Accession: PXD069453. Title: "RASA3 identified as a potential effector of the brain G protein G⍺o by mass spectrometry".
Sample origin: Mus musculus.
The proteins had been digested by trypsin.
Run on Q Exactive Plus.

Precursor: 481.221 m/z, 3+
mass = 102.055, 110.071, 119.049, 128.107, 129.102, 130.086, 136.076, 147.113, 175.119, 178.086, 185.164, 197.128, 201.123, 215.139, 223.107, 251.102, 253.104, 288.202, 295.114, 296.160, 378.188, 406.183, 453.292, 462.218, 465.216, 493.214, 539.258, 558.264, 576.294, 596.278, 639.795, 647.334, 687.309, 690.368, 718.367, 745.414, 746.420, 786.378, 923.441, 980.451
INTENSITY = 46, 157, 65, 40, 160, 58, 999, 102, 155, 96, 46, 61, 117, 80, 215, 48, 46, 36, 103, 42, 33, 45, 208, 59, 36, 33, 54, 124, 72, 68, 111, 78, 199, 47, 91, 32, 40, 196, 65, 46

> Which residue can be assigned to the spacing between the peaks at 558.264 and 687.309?
The distance between the peaks is 129.045, which fits the residue mass of glutamate (E), 129.043.

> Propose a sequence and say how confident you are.
1. YSGGPGHVEGYYR - 99%

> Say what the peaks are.
102.055 -> imm(E), 110.071 -> imm(H), 136.076 -> imm(Y), 175.119 -> y1, 223.107 -> a2, 251.102 -> b2, 462.218 -> y7^2+, 539.258 -> y9^2+, 558.264 -> y4, 596.278 -> y11^2+, 639.795 -> y12^2+, 687.309 -> y5, 786.378 -> y6, 923.441 -> y7, 980.451 -> y8

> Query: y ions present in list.
y1, y4, y5, y6, y7, y8, y9, y11 and y12.

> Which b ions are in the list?
b2.